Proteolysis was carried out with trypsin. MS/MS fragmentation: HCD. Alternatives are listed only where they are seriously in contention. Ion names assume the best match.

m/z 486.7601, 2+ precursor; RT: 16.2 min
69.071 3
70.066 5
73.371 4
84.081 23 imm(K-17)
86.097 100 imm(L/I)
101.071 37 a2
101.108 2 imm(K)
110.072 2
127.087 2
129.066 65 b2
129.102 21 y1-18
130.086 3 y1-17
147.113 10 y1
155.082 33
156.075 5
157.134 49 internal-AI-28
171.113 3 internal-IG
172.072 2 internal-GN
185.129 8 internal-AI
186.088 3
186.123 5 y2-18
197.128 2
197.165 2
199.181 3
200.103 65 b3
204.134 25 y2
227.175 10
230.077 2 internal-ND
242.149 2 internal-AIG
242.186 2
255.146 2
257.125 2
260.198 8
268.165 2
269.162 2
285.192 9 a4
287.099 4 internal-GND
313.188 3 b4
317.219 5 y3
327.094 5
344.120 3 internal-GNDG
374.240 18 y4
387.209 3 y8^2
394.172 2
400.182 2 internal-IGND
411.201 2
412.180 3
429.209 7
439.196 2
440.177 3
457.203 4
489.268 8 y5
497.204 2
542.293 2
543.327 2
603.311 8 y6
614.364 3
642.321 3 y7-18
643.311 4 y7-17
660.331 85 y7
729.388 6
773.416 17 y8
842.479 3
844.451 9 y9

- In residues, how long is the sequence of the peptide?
  It contains 11 residues.

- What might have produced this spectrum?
  GAAIGNDGLGK (0.99)

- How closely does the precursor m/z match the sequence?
  The expected m/z is 486.7591, making the error +2.1 ppm.

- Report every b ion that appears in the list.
  b2, b3 and b4.

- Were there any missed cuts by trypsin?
  Zero.